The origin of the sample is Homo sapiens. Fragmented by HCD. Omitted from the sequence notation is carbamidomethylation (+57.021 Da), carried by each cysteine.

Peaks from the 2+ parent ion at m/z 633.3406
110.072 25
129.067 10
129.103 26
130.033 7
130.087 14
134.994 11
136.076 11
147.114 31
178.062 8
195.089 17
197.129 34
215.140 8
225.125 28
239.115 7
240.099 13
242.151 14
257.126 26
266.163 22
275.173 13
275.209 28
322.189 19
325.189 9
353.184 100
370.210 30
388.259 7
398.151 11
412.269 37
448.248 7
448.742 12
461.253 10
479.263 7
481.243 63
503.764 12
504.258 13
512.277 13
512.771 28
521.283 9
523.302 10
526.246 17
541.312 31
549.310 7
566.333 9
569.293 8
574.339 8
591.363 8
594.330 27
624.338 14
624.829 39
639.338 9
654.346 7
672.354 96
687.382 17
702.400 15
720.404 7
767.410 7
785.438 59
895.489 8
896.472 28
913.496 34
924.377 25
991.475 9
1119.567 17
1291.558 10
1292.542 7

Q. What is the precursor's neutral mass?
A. 1264.667 Da, from (m/z − 1.00728) × 2.

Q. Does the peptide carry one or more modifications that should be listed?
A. Yes, it bears cyclisation to pyroglutamate on the N-terminus.

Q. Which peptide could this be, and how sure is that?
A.
1. [-17.0265]-QLQQIMEHKK, very strong

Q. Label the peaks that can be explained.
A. 110.072 = immonium H | 129.103 = y1-H2O | 130.087 = y1-NH3 | 147.114 = y1 | 197.129 = a2 | 225.125 = b2 | 242.151 = int. LQ | 257.126 = int. QQ | 266.163 = int. HK | 275.209 = y2 | 325.189 = a3 | 353.184 = b3 | 370.210 = int. LQQ | 398.151 = int. MEH | 412.269 = y3 | 448.248 = y7-H2O²⁺ | 448.742 = y7-NH3²⁺ | 481.243 = b4 | 512.277 = y8-H2O²⁺ | 512.771 = y8-NH3²⁺ | 521.283 = y8²⁺ | 523.302 = y4-H2O | 526.246 = int. MEHK | 541.312 = y4 | 566.333 = a5 | 594.330 = b5 | 624.338 = precursor-H2O²⁺ | 624.829 = precursor-NH3²⁺ | 654.346 = y5-H2O | 672.354 = y5 | 785.438 = y6 | 895.489 = y7-H2O | 896.472 = y7-NH3 | 913.496 = y7 | 991.475 = b8 | 1119.567 = b9

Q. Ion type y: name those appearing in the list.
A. y1, y2, y3, y4, y5, y6, y7 and y8.

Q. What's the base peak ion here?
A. What appears at m/z 353.184 is b3, namely the first 3 residues (QLQ), charge 1+.

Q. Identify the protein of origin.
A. Snurportin-1 (SNUPN, O95149), residues 305 to 314.

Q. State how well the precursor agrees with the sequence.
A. The computed m/z is 633.3372; the error is therefore +5.4 ppm.